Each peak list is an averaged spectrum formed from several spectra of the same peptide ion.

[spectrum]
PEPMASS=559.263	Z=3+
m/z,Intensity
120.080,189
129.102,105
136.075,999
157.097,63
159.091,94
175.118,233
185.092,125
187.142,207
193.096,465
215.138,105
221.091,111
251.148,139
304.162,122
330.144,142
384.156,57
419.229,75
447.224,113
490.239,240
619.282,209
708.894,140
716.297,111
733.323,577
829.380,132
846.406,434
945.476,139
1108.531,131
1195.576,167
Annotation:
* 175.118 = y1
* 304.162 = y2
* 490.239 = y3
* 619.282 = y4
* 733.323 = y5
* 846.406 = y6
* 945.476 = y7
* 1108.531 = y8
* 1195.576 = y9
* 221.091 = b2
* 384.156 = b3
* 716.297 = y5-NH3
* 829.380 = y6-NH3
* 193.096 = a2
* 157.097 = internal-PS-CO
* 185.092 = internal-PS
* 447.224 = internal-PSYV
* 136.075 = imm(Y)
* 159.091 = imm(W)
ID: GYYPSYVLNEWER
How sure: 99%
Could also be: nothing close
PTMs: none
Molecular formula: C79H106N18O23
Backbone bonds with an ion: 11 of 12
Protein's organism: Escherichia coli

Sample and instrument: Sample: Escherichia coli. Fragmentation | HCD.